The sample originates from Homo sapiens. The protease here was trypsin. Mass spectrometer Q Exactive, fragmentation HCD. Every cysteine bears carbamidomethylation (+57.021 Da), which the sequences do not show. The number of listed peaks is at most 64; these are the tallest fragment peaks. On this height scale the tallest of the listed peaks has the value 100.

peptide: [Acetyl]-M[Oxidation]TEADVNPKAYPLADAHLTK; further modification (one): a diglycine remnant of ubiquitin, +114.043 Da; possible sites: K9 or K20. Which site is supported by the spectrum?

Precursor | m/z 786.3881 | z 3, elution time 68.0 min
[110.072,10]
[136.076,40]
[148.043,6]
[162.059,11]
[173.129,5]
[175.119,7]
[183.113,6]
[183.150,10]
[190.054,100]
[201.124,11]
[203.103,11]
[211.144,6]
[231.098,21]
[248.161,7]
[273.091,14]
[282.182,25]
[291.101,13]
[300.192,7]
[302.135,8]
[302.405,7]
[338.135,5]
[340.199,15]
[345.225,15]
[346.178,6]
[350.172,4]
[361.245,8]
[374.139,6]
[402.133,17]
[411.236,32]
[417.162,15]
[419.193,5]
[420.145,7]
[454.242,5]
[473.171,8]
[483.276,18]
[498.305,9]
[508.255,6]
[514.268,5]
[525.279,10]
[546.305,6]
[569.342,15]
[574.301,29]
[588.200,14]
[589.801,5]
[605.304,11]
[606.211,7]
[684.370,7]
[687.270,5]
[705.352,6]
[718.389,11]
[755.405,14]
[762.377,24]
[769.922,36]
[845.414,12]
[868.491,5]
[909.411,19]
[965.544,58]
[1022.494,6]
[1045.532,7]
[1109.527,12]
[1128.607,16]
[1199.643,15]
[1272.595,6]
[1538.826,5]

A modification at K9 accounts for y9^2 at 483.276, y9 at 965.544 and y10 at 1128.607, whereas one at K20 does not. Result: site K9, [Acetyl]-M[Oxidation]TEADVNPK[GG]AYPLADAHLTK.

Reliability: 99%
Fragment ions:
  110.072 Imm-H
  136.076 Imm-Y
  162.059 a1
  183.150 internal-PL-28
  190.054 b1
  203.103 internal-TE-28
  211.144 internal-PL
  231.098 internal-TE
  248.161 y2
  273.091 b2-18
  282.182 internal-PLA
  291.101 b2
  302.135 internal-TEA
  340.199 internal-PK[GG]
  361.245 y3
  402.133 b3-18
  411.236 internal-PK[GG]A
  417.162 internal-TEAD
  420.145 b3
  454.242 internal-NPK[GG]
  473.171 b4-18
  483.276 y9^2
  498.305 y4
  525.279 internal-NPK[GG]A
  569.342 y5
  574.301 internal-PK[GG]AY
  588.200 b5-18
  605.304 internal-PLADAH
  606.211 b5
  684.370 y6
  687.270 b6-18
  755.405 y7
  769.922 y13^2
  868.491 y8
  965.544 y9
  1128.607 y10
  1199.643 y11
  1538.826 y13